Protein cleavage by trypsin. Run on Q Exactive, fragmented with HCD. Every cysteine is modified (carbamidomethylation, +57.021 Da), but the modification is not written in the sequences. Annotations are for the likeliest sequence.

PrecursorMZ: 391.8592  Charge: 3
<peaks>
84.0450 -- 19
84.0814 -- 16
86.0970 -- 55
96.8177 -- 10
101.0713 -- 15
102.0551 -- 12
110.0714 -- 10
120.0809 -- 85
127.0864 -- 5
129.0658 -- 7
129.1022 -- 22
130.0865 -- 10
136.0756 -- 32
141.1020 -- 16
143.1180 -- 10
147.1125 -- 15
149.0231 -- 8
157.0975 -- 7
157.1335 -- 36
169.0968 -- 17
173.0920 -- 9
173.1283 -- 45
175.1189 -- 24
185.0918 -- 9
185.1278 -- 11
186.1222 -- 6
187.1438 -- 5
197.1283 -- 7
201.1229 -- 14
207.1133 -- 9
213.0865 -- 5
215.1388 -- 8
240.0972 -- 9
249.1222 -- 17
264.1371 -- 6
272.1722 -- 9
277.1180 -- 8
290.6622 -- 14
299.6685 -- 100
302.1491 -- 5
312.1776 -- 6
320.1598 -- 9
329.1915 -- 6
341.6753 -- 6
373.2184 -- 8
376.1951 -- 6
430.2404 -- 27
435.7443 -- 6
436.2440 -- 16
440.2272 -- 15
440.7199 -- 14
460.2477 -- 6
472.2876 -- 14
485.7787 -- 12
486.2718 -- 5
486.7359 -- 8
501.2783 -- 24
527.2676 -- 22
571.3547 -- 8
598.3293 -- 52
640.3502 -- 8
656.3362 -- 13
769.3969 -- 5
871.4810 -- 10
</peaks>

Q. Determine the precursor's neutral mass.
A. 1172.556 Da; that is (m/z − 1.00728) times 3.

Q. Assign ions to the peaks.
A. 175.1189 y1 +R; 312.1776 y2 +H; 527.2676 y4 +SQ; 264.1371 y4^2; 640.3502 y5 +I; 769.3969 y6 +E; 277.1180 b2 +FE; 376.1951 y6-H2O^2; 440.2272 y7-H2O^2; 440.7199 y7-NH3^2; 249.1222 a2; 84.0450 imm(E-H2O); 86.0970 imm(L/I); 101.0713 imm(Q); 102.0551 imm(E); 110.0714 imm(H); 120.0809 imm(F)

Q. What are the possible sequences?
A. FEQEISQHR
Confidence: secure
Looks chimeric with: ALPATGPR (2+), giving 185.1278 b2; 272.1722 y2; 329.1915 y3; 430.2404 y4; 501.2783 y5; 598.3293 y6